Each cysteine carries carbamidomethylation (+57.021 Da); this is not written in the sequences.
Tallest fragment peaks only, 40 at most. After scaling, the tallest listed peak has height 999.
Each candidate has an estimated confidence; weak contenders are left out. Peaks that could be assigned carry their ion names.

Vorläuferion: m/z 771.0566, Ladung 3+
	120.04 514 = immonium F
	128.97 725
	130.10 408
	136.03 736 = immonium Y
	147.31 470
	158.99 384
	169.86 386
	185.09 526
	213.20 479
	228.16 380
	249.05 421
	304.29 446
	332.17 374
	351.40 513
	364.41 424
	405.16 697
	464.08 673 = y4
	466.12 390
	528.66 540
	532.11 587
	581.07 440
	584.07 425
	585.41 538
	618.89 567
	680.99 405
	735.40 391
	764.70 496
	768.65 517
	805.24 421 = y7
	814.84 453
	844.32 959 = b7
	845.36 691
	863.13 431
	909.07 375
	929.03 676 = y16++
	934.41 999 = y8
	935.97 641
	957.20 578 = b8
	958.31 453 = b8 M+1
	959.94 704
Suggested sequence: MPPEM(+15.99)EIIVGTYEEVLLGFK (confidence 0.75); else M(+15.99)PPEMEIIVGTYEEVLLGFK (confidence 0.15)
Measured neutral mass: 2310.148 Da

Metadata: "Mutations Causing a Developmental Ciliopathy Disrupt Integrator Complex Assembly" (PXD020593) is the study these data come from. The study covers Drosophila melanogaster and Homo sapiens. Experimental condition: strain: S2. Digestion was done with trypsin. Mass spectrometer used: Orbitrap Fusion. Fragment masses are of low resolution, good to about 0.5 m/z.